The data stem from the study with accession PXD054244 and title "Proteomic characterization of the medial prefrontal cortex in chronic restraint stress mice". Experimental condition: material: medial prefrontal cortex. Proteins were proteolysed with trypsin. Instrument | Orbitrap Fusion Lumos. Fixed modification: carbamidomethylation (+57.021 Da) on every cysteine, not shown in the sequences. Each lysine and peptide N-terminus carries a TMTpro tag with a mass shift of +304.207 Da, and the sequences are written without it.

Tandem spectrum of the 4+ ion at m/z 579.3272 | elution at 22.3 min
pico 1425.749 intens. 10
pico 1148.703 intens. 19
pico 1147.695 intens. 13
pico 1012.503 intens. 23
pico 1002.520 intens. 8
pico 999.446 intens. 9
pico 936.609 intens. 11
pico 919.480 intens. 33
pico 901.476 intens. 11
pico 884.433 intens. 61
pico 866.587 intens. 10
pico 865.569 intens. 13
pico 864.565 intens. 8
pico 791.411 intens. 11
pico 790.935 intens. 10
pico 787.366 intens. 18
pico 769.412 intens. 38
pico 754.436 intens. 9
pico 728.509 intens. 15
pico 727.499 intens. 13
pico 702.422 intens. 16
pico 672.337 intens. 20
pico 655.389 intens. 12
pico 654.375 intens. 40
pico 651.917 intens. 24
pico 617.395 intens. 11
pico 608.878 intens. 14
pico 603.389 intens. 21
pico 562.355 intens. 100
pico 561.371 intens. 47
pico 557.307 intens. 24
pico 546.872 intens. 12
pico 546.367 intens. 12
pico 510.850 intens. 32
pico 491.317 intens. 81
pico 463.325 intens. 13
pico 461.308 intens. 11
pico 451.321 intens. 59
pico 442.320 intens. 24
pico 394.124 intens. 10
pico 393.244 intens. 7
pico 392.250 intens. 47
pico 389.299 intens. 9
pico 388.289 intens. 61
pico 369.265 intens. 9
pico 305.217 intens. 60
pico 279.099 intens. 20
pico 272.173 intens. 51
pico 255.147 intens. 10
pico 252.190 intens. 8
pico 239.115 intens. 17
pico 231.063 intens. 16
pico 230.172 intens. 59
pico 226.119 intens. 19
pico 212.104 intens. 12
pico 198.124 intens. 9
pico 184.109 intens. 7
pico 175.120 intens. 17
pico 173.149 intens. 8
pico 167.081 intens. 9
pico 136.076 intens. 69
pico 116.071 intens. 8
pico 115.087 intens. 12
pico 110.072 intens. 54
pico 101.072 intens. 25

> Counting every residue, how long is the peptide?
Its length is 12 residues.

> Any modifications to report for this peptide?
No.

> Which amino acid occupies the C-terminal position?
K, that is, lysine.

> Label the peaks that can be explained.
* 451.321 = y1+
* 442.320 = y2++
* 510.850 = y3++
* 546.367 = y4++
* 603.389 = y5++
* 651.917 = y6++
* 392.250 = b1+
* 491.317 = b2+
* 654.375 = b3+
* 769.412 = b4+
* 884.433 = b5+
* 1012.503 = b6+
* 463.325 = a2+
* 101.072 = Q immonium
* 110.072 = H immonium
* 136.076 = Y immonium
* 305.217 = tag ion
* 546.872 = y4++ isotope

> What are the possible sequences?
SVYDDQPNAHKK
Estimated probability: 0.90

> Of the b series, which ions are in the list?
b1, b2, b3, b4, b5 and b6.